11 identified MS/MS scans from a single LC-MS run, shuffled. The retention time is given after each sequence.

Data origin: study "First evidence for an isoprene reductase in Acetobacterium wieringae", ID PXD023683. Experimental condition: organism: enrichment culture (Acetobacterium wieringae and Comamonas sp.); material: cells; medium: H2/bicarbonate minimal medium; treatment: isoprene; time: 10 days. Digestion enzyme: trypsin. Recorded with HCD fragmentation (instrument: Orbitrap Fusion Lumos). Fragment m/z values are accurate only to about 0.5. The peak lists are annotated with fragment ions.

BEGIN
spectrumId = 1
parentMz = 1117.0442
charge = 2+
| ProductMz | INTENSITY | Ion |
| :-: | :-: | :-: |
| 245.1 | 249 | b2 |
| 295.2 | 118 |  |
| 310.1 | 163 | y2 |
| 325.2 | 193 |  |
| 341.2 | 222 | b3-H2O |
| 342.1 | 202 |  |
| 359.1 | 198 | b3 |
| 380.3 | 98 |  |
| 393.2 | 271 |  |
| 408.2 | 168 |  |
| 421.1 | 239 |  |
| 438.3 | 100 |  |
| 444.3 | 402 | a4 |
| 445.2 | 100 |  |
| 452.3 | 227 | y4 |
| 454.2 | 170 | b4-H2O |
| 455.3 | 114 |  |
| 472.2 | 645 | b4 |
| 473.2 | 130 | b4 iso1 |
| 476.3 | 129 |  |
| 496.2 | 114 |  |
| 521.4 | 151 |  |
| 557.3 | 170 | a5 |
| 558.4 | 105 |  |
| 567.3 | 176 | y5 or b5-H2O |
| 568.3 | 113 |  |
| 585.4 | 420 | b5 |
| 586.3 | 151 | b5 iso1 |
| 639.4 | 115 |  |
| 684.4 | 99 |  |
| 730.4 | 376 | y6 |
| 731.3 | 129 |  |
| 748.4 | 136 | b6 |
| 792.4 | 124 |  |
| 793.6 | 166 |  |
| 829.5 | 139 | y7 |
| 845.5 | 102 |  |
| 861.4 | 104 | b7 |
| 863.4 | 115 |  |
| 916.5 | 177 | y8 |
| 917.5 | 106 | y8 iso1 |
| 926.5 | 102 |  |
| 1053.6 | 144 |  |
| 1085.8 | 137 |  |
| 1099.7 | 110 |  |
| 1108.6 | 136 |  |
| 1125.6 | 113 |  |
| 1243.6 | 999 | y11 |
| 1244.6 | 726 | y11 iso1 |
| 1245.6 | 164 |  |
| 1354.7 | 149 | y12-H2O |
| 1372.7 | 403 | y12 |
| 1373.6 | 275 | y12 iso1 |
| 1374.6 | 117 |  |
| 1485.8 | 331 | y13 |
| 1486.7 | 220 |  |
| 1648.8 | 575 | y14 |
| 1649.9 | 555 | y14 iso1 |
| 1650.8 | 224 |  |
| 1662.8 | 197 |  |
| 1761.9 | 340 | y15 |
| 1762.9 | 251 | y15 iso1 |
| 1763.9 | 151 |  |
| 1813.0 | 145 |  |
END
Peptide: M(+15.99)PNIIYLEPTESVYDAAYK
Posterior probability: 0.99
Elution time: 37.9 minutes

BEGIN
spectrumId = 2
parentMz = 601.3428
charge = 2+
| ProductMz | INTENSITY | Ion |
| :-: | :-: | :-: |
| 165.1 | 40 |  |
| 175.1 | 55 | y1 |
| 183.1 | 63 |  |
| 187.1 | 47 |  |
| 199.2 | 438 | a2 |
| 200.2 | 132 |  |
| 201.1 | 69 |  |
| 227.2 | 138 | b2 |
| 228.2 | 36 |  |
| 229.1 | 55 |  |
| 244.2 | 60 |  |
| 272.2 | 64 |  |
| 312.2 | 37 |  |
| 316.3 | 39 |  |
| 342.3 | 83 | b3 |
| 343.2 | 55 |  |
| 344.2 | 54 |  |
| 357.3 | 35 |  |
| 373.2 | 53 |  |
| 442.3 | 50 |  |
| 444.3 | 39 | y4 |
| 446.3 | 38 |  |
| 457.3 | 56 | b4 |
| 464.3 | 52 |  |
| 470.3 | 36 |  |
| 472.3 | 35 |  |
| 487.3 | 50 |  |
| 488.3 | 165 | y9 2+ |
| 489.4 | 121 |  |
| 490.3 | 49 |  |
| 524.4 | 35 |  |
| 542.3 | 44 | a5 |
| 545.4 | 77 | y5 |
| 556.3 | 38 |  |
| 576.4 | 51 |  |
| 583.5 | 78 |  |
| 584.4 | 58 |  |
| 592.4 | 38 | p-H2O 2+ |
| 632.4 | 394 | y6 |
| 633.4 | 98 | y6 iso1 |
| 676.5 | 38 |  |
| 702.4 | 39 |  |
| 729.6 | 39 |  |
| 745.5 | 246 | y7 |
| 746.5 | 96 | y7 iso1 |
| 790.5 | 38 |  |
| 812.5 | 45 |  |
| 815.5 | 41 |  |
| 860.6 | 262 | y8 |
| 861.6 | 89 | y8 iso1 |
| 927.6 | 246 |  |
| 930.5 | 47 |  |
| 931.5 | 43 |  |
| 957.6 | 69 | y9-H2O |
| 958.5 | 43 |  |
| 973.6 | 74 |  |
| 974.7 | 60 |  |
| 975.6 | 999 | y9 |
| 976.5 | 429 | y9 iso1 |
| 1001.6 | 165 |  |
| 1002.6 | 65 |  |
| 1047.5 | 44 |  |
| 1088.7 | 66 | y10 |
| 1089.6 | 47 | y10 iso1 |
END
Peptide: LIDDLSTAVVR
Posterior probability: 0.99
Elution time: 33.9 minutes

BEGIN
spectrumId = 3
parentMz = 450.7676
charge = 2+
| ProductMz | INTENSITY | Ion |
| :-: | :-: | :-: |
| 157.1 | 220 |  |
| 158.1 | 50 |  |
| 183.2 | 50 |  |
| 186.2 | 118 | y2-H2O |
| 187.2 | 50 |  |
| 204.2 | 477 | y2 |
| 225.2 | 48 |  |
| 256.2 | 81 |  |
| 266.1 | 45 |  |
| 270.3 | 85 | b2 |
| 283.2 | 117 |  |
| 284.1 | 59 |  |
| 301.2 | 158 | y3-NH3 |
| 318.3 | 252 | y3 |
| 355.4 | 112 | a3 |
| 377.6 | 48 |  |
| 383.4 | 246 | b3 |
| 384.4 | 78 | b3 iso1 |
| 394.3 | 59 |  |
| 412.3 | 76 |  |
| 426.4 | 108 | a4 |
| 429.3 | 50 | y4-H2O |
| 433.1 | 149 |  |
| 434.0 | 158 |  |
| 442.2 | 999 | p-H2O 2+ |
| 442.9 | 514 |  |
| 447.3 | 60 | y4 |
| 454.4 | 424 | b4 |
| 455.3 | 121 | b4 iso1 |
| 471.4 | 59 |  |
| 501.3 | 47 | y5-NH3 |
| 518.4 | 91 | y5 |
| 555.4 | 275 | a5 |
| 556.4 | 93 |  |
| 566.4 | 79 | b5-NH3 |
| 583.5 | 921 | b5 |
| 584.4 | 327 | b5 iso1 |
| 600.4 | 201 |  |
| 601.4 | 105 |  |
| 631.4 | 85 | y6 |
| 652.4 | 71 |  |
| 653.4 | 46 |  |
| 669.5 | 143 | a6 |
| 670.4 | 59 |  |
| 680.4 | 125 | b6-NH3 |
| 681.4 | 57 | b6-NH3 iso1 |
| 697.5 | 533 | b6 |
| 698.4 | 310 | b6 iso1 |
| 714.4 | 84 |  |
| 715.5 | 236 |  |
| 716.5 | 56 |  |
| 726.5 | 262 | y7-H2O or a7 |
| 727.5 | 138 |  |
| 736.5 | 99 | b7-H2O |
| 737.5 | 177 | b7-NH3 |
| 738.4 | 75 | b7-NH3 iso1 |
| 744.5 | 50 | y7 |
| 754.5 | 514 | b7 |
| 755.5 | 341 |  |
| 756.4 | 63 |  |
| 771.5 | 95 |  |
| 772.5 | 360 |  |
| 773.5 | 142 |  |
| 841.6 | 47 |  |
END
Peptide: RILAENGK
Posterior probability: 0.99
Elution time: 21.6 minutes

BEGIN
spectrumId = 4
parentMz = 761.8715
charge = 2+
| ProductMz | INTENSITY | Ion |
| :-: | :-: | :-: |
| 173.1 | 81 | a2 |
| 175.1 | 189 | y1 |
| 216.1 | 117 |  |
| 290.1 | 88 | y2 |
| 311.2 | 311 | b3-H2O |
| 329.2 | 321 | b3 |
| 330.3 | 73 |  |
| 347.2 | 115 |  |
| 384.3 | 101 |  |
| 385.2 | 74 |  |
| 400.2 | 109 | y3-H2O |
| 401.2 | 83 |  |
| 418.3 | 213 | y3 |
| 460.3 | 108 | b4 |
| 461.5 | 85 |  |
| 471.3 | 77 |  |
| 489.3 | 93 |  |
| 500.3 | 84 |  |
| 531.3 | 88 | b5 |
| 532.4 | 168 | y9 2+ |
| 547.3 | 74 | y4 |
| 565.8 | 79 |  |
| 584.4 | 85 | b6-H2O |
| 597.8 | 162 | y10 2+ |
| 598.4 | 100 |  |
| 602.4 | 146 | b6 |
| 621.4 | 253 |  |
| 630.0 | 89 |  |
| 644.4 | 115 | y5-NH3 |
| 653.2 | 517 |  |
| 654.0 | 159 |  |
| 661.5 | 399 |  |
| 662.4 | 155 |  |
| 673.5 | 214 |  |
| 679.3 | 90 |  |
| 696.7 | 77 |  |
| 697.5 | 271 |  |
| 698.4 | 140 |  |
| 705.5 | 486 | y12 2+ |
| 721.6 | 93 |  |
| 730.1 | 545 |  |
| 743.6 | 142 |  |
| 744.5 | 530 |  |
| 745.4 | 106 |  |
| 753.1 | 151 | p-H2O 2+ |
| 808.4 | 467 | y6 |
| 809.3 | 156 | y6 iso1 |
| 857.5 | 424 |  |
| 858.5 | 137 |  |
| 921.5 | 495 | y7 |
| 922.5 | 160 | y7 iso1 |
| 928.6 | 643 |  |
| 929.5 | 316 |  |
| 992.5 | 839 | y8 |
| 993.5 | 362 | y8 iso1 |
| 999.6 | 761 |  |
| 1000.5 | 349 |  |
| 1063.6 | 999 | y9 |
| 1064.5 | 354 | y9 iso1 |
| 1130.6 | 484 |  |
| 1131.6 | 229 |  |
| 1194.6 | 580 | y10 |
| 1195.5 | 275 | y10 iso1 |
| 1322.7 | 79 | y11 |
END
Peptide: LSQMAAIM(+15.99)NEKDR
Posterior probability: 0.99
Elution time: 26.0 minutes

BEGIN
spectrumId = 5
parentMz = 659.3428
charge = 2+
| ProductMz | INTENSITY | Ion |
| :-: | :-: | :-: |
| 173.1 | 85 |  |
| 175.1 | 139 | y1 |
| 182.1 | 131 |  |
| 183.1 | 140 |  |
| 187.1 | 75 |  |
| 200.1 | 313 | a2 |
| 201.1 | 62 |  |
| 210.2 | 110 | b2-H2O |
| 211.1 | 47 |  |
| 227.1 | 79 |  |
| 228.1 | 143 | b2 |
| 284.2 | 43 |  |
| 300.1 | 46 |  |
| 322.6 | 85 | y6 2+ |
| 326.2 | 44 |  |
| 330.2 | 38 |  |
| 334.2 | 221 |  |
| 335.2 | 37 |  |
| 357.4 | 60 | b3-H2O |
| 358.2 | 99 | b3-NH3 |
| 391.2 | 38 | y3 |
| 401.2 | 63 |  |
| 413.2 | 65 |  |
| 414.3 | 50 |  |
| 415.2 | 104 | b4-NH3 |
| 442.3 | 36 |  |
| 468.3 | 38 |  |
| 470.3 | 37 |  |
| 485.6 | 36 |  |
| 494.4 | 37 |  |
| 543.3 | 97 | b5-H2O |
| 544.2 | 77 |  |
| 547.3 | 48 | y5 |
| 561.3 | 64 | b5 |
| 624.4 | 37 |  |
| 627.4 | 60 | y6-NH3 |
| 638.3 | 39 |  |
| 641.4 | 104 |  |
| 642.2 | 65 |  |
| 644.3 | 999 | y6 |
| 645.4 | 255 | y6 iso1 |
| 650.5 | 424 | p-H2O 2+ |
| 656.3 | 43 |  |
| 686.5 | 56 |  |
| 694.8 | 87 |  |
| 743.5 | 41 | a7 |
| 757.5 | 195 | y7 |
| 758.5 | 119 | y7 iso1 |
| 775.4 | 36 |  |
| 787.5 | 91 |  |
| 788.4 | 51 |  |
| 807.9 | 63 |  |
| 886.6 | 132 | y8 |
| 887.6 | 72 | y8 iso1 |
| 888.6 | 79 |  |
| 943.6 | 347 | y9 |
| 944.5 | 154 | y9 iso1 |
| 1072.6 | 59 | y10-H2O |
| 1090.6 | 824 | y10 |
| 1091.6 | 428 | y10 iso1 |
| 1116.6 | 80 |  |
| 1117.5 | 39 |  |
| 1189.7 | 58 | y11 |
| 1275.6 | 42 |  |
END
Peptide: QVFGEIPGVTDR
Posterior probability: 0.99
Elution time: 34.6 minutes

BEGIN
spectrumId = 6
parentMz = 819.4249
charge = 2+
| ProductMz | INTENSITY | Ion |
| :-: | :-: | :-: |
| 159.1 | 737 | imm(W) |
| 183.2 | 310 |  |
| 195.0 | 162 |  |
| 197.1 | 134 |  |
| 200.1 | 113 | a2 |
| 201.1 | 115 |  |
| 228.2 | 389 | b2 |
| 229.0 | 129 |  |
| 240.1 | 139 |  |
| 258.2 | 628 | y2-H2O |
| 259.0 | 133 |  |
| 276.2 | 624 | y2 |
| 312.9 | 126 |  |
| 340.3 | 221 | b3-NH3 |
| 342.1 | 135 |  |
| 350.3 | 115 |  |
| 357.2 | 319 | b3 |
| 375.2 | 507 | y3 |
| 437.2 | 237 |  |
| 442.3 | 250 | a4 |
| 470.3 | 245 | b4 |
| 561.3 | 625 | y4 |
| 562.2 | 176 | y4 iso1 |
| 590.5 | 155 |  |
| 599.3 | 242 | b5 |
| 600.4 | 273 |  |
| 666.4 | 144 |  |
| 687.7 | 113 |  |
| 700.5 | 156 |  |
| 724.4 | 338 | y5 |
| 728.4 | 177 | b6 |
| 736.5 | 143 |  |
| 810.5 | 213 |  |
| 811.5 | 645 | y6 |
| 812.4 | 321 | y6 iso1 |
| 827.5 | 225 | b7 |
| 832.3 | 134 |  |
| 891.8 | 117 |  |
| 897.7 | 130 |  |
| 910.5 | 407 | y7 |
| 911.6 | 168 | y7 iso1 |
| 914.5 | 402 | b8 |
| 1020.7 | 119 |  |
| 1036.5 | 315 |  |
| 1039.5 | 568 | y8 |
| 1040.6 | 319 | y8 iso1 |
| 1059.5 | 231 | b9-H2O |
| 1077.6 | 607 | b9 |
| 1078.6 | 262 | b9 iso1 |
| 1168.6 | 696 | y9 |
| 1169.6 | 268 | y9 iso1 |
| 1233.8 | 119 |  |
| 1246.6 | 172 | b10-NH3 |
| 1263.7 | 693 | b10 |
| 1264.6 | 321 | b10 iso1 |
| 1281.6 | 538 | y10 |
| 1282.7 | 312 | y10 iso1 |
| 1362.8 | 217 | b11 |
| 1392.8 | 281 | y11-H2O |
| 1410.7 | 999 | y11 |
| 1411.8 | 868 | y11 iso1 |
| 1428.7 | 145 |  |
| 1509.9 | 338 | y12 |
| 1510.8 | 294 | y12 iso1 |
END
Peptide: KVELEEVSYWVEK
Posterior probability: 0.99
Elution time: 35.1 minutes

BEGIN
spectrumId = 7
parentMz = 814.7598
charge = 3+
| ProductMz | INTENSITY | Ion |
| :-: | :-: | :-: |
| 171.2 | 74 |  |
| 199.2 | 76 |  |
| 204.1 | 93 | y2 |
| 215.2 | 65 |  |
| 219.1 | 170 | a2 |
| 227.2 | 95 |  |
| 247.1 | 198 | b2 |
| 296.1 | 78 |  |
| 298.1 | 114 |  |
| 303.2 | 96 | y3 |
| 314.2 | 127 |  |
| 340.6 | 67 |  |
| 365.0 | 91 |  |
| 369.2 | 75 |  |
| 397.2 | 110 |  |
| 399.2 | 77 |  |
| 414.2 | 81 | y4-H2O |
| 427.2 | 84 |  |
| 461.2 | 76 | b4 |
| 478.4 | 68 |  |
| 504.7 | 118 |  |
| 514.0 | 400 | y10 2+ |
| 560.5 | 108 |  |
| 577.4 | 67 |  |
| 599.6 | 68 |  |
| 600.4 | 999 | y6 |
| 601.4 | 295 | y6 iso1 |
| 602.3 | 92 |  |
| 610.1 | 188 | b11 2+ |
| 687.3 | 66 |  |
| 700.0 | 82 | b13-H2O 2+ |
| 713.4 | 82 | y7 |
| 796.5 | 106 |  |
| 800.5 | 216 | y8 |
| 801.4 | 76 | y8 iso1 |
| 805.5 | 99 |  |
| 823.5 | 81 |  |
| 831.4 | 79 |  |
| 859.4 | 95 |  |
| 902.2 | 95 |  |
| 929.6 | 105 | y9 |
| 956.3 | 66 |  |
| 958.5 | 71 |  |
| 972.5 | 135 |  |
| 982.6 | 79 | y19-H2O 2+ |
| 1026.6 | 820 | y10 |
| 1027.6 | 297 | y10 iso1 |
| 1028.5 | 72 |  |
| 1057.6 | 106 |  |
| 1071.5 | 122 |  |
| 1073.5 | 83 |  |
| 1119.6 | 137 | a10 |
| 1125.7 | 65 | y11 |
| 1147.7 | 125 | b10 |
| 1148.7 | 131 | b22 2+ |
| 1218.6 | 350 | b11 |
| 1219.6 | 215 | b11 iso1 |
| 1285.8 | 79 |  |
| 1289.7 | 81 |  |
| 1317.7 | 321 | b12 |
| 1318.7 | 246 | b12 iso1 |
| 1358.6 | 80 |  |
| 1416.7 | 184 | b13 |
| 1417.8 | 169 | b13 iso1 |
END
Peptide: VFITSQNHGYAVVPESIPAEVGK
Posterior probability: 0.99
Elution time: 34.4 minutes

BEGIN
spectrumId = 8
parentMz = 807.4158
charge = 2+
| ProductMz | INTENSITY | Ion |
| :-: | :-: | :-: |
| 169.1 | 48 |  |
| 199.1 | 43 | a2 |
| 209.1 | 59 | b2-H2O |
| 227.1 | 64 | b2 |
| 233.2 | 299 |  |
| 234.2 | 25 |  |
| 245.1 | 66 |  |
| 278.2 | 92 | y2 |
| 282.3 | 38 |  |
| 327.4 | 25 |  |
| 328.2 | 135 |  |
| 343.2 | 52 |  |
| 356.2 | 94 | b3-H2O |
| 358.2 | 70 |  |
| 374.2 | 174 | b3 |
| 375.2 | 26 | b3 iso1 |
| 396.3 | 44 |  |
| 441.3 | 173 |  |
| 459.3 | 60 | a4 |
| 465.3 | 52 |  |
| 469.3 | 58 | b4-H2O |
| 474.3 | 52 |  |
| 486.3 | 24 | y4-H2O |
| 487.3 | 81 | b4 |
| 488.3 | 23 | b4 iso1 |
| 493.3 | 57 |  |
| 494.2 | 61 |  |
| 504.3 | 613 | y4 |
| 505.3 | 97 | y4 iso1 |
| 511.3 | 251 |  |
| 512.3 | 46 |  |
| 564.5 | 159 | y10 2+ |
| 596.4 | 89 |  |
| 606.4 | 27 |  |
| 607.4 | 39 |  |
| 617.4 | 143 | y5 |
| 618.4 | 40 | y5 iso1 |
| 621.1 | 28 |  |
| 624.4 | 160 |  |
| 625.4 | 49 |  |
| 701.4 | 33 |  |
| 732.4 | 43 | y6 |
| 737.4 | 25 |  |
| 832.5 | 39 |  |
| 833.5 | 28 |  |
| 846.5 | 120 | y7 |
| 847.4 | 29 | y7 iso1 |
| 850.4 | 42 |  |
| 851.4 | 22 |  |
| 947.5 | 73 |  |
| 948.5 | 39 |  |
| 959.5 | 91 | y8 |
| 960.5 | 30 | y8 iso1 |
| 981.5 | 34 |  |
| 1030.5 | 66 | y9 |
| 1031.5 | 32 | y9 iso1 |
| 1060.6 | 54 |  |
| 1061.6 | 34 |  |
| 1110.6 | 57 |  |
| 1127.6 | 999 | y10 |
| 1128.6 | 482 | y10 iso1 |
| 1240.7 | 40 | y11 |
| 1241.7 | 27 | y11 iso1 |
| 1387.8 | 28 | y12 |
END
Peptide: EPFIPAINDIPEMK
Posterior probability: 0.99
Elution time: 39.6 minutes

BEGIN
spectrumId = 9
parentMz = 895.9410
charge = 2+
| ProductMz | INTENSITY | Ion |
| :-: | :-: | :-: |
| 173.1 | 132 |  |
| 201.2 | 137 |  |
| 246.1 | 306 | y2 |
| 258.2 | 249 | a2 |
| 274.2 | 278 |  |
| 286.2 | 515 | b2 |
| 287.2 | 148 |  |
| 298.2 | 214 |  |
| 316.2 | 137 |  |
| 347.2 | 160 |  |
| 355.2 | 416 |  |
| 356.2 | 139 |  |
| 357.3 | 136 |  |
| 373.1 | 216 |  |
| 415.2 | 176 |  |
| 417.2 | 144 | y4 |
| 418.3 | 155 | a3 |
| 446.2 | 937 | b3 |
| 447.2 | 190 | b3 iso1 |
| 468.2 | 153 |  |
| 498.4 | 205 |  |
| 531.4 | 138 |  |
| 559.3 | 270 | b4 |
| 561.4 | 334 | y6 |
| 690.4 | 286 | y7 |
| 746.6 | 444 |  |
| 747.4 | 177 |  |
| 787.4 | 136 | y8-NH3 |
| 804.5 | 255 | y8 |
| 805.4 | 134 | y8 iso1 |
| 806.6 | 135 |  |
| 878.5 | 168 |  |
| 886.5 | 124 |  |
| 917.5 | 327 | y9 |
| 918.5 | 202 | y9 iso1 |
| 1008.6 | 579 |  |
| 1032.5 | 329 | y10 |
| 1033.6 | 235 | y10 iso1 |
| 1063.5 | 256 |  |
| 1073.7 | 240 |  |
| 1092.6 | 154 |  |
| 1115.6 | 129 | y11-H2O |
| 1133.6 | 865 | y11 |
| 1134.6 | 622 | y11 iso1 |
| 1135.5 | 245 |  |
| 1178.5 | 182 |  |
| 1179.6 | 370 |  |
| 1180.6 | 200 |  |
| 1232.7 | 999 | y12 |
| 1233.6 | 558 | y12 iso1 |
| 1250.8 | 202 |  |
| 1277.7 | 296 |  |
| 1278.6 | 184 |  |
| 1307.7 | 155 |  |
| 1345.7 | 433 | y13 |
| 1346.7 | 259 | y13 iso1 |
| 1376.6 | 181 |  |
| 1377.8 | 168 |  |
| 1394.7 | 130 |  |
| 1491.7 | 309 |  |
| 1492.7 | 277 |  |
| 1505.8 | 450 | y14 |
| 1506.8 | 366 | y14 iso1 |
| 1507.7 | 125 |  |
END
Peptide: VWC(+57.02)IVTDLNEGSGNVK
Posterior probability: 0.99
Elution time: 36.4 minutes

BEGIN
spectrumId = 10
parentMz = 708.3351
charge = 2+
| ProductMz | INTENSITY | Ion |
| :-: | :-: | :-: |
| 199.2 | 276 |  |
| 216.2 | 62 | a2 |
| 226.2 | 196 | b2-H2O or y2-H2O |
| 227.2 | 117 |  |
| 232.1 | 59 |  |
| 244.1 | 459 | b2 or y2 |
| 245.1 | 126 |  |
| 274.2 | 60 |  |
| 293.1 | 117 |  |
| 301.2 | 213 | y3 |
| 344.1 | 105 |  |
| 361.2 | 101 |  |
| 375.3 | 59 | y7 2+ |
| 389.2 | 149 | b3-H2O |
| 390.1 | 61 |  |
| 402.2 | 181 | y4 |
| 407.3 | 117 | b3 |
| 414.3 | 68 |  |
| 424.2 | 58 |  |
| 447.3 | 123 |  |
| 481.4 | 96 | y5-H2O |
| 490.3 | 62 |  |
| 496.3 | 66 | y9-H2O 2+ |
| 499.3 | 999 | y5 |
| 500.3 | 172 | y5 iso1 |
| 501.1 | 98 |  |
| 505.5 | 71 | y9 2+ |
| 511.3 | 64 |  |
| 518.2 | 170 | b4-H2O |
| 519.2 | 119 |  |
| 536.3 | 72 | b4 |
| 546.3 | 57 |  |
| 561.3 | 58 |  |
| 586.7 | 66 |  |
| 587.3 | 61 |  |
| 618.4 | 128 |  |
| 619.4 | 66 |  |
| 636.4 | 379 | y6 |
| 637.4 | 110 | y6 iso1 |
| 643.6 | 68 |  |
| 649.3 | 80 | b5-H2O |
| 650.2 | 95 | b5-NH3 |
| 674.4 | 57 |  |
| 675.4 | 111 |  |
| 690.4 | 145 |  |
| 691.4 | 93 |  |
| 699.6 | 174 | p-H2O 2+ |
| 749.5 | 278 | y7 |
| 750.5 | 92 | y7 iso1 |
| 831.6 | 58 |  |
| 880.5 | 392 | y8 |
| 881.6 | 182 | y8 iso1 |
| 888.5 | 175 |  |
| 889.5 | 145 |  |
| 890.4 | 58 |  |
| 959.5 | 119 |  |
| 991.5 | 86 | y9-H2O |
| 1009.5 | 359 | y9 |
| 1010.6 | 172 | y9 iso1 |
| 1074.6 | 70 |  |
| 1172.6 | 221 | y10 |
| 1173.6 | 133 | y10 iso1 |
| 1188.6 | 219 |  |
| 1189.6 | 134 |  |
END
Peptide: ENYEMLHPTGPK
Posterior probability: 0.99
Elution time: 27.4 minutes

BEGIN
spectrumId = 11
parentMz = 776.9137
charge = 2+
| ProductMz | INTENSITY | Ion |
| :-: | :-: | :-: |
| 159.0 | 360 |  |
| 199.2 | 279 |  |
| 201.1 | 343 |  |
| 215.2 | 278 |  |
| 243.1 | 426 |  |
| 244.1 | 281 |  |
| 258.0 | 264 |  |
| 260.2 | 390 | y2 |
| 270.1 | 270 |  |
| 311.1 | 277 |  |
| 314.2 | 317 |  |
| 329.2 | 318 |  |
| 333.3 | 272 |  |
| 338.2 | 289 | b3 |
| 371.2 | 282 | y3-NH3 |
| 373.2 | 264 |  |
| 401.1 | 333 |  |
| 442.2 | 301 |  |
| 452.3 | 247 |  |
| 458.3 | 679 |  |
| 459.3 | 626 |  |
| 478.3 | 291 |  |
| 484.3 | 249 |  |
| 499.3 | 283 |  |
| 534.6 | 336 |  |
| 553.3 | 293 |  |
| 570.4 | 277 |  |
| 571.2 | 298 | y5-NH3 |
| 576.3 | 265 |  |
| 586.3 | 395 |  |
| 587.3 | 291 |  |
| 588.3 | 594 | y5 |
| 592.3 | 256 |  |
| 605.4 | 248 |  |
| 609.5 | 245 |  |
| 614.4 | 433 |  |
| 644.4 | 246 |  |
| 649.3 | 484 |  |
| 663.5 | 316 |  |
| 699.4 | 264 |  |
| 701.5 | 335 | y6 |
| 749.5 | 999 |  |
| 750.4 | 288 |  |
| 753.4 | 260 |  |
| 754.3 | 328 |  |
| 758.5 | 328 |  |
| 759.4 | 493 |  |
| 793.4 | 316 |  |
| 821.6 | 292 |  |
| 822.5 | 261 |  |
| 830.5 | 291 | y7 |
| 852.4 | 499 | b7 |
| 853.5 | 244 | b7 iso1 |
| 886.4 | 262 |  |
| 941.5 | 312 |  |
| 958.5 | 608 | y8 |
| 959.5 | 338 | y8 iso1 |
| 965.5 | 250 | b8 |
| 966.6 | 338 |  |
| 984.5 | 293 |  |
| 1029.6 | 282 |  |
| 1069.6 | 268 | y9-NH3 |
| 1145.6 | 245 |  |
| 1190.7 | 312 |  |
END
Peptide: (-17.03)-QLLEQQEIEAQIK
Posterior probability: 0.99
Elution time: 37.8 minutes